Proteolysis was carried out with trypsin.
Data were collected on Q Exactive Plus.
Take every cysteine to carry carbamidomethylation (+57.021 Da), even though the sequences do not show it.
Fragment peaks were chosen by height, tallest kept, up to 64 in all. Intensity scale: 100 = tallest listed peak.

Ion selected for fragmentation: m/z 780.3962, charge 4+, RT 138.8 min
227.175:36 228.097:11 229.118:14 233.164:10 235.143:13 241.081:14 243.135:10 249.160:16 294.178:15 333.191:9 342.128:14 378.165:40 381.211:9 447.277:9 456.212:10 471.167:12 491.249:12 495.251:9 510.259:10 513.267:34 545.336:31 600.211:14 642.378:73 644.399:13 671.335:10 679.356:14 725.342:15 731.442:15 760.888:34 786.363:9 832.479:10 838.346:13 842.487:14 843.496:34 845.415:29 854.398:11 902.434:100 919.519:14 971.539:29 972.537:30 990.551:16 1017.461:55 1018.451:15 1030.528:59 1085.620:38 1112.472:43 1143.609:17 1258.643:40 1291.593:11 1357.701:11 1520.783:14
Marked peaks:
381.211,y3
510.259,y4
845.415,y7
902.434,y8
1030.528,y9
1143.609,y10
1258.643,y11
1357.701,y12
679.356,y12(2+)
1520.783,y13
760.888,y13(2+)
227.175,b2
342.128,internal-PDE
378.165,internal-YVD
471.167,internal-PDEE
491.249,internal-LYVD
513.267,internal-PTLNS
600.211,internal-PDEEE
Suggested sequence: IIPTLNSPDEEEFLYVDIKGPTHEFSK
Reliability: very likely
Mods: none; Theoretical neutral mass: 3117.5546 Da; Explained intensity: 44%; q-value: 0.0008; Order taken from the database: P3-L14, P21-H23, F25-K27